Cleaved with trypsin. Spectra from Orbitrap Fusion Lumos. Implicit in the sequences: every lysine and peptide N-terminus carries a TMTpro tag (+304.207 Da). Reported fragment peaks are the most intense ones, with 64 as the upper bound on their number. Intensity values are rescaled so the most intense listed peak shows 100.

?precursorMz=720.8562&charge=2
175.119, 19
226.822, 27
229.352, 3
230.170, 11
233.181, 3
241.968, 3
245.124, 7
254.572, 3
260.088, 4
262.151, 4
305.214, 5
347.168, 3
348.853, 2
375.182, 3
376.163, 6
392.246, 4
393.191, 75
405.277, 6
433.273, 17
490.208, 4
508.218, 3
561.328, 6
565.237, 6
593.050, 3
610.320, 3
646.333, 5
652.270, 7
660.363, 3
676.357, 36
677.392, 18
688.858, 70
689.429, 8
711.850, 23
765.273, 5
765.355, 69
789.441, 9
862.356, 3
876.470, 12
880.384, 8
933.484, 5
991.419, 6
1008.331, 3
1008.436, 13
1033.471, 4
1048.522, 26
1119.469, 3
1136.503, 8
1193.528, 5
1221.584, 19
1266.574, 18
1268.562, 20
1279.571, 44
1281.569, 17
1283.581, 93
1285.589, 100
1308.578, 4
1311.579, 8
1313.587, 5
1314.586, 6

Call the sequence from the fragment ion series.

The precursor ion at m/z 720.8562 carries charge 2+, so its neutral mass is 1439.698 Da.

y series read C-terminus first; origin at water plus a proton (19.018):
y1 175.119: +156.101 = R
y2 262.151: +87.032 = S
y3 393.191: +131.040 = M
y4 508.218: +115.027 = D
y5 565.237: +57.019 = G
y6 652.270: +87.033 = S
y7 765.355: +113.085 = L/I
y8 880.384: +115.029 = D
y9 1008.436: +128.052 = Q
Remaining mass between the last y ion and MH+: 432.27 = Q with the terminal +304.21

b series | from N-terminus | start H+ (1.007):
b1 433.273: +432.266 = Q with the terminal +304.21
b2 561.328: +128.055 = Q
b3 676.357: +115.029 = D
b4 789.441: +113.084 = L/I
b5 876.470: +87.029 = S
b6 933.484: +57.014 = G
b7 1048.522: +115.038 = D
From the last b ion to the whole peptide (MH+, less water): 374.17 = a gap of unknown composition

With a calculated mass of 1439.700 Da, QQDLSGDMSR is the matched peptide. The mass differences alone cannot distinguish L from I.

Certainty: 99%
Identified fragments: 175.119 [y_1] | 262.151 [y_2] | 393.191 [y_3] | 508.218 [y_4] | 565.237 [y_5] | 652.270 [y_6] | 765.355 [y_7] | 880.384 [y_8] | 1008.436 [y_9] | 433.273 [b_1] | 561.328 [b_2] | 676.357 [b_3] | 789.441 [b_4] | 876.470 [b_5] | 933.484 [b_6] | 1048.522 [b_7] | 245.124 [y_2-NH3] | 375.182 [y_3-H2O] | 376.163 [y_3-NH3] | 490.208 [y_4-H2O] | 991.419 [y_9-NH3] | 405.277 [a_1] | 711.850 [prec-H2O^2+] | 260.088 [int(SGD)] | 305.214 [whole tag]